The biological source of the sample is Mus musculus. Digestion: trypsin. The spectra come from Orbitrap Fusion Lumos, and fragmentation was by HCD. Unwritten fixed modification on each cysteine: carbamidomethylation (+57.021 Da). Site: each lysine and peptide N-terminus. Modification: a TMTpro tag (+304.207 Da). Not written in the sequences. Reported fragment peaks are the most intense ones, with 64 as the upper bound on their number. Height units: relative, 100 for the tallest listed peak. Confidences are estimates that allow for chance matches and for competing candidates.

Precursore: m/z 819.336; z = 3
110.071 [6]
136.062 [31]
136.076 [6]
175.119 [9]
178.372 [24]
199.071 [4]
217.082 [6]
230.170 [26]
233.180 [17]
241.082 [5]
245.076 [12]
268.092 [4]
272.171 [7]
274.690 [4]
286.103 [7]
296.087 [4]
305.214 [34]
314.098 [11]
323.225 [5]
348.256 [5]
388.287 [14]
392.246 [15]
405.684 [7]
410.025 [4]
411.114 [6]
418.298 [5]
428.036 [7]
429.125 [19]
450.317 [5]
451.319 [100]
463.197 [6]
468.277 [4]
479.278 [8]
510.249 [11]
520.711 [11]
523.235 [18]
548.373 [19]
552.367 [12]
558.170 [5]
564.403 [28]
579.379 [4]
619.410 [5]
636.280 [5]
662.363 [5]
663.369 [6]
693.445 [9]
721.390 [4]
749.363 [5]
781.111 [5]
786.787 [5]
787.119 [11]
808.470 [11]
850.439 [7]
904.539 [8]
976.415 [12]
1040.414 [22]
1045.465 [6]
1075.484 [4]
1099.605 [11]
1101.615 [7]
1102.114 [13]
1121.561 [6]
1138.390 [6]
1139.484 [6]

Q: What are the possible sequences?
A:
* SSM(ox)S(ph)DDDVDS(ph)EDELK	0.95

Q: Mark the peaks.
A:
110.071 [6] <?>
136.062 [31] <?>
136.076 [6] <?>
175.119 [9] <?>
178.372 [24] <?>
199.071 [4] <?>
217.082 [6] <?>
230.170 [26] <?>
233.180 [17] <?>
241.082 [5] <?>
245.076 [12] <?>
268.092 [4] <?>
272.171 [7] <?>
274.690 [4] <?>
286.103 [7] <?>
296.087 [4] <?>
305.214 [34] <whole tag>
314.098 [11] <?>
323.225 [5] <?>
348.256 [5] <?>
388.287 [14] <?>
392.246 [15] <b1>
405.684 [7] <?>
410.025 [4] <?>
411.114 [6] <?>
418.298 [5] <?>
428.036 [7] <?>
429.125 [19] <?>
450.317 [5] <?>
451.319 [100] <y1>
463.197 [6] <?>
468.277 [4] <?>
479.278 [8] <b2>
510.249 [11] <?>
520.711 [11] <?>
523.235 [18] <?>
548.373 [19] <?>
552.367 [12] <?>
558.170 [5] <?>
564.403 [28] <y2>
579.379 [4] <?>
619.410 [5] <?>
636.280 [5] <?>
662.363 [5] <?>
663.369 [6] <?>
693.445 [9] <y3>
721.390 [4] <?>
749.363 [5] <?>
781.111 [5] <?>
786.787 [5] <?>
787.119 [11] <?>
808.470 [11] <y4>
850.439 [7] <?>
904.539 [8] <?>
976.415 [12] <?>
1040.414 [22] <b7-H3PO4>
1045.465 [6] <?>
1075.484 [4] <?>
1099.605 [11] <?>
1101.615 [7] <?>
1102.114 [13] <?>
1121.561 [6] <y7-H3PO4>
1138.390 [6] <b7>
1139.484 [6] <b8-H3PO4>

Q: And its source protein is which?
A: Nucleolar protein 8 (Nol8, Q3UHX0), residues 297 to 311.

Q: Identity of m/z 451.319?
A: m/z: 451.319 | Ion: y1 | Description: the last residue (K), charge 1+

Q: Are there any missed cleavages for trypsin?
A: Missed sites: 0.